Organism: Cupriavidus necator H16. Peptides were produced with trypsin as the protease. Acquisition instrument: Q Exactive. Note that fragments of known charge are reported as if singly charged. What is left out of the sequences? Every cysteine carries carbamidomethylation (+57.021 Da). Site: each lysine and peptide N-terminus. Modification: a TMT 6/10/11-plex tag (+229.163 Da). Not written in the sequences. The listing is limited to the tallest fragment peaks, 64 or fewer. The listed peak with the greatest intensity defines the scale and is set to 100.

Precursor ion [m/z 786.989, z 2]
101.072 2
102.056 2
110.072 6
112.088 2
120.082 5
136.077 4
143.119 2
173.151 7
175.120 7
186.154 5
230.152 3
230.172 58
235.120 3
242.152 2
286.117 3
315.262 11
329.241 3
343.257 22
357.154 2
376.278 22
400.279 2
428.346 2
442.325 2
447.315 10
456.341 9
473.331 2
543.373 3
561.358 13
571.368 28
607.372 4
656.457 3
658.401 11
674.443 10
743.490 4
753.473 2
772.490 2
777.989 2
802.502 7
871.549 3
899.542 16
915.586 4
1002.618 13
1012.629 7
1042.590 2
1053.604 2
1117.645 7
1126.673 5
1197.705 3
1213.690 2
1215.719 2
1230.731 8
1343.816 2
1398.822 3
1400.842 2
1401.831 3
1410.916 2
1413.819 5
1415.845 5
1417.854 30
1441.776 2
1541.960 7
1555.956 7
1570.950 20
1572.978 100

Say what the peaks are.
376.278	y1
447.315	y2
561.358	y3
674.443	y4
802.502	y5
915.586	y6
1002.618	y7
1117.645	y8
1230.731	y9
343.257	b1
456.341	b2
571.368	b3
658.401	b4
899.542	b6
1012.629	b7
1126.673	b8
1197.705	b9
753.473	b5-H2O
315.262	a1
428.346	a2
543.373	a3
871.549	a6
777.989	precursor-H2O++
1572.978	precursor
101.072	imm(Q)
230.172	cleaved tag

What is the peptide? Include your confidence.
LLDSLQLNAK
Chance of being right: 0.99

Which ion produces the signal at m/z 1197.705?
The ion observed at m/z 1197.705 is b9. It represents the first 9 residues (LLDSLQLNA), charge 1+.